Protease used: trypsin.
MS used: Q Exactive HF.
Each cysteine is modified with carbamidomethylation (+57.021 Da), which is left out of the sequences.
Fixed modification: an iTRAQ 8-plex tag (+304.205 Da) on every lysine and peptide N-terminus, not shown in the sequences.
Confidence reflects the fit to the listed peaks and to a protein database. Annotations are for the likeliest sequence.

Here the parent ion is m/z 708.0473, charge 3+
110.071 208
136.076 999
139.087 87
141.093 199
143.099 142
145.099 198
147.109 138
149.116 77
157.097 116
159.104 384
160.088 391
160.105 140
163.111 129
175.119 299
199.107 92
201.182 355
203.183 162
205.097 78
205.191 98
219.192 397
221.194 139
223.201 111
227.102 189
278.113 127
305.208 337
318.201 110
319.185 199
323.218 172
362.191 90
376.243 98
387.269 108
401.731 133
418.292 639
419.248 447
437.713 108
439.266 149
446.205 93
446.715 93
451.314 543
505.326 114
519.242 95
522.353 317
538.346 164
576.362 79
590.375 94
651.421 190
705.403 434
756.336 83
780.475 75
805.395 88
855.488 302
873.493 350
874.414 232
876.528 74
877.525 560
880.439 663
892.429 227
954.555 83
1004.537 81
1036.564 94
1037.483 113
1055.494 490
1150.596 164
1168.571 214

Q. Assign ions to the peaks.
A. y1 +K 451.31, y2 +A 522.35, y5 +FGE 855.49, y6 +V 954.56, b1 +N 419.25, b5 805.40, b6 +S 892.43, b7 +Y 1055.49, b8 +I 1168.57, y2-NH3 505.33, b6-H2O 874.41, b7-H2O 1037.48, Imm-Y 136.08

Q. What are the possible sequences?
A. NPSSDSYIVFGEAK (prob. 0.99)